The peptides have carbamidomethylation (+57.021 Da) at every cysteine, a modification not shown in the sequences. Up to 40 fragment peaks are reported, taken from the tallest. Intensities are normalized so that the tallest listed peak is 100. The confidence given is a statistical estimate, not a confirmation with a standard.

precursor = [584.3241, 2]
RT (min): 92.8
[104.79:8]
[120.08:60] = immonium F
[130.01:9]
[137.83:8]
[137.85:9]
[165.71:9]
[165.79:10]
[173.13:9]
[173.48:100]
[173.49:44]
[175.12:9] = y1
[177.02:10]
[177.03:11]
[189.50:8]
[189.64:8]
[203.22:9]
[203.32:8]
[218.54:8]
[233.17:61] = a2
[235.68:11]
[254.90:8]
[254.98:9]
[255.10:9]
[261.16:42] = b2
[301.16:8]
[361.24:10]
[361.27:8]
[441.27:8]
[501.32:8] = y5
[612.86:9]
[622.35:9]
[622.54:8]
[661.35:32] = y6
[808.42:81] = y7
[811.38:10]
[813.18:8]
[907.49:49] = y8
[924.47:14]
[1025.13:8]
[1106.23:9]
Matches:
* FLVFCAAAIR 90%
Molecular formula: C55H86N14O12S
Intensity explained: 45%
Cleavages seen: 5 of 9
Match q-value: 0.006
Protein's organism: Nitratidesulfovibrio vulgaris
Neutral mass: 1166.634 Da
Residues whose order the peaks leave open: F1-L2, A6-I9

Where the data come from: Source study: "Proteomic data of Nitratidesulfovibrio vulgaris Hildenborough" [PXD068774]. Sample origin: Nitratidesulfovibrio vulgaris str. Hildenborough. Enzymatic digestion was performed using trypsin. These are HCD spectra acquired on Orbitrap Fusion.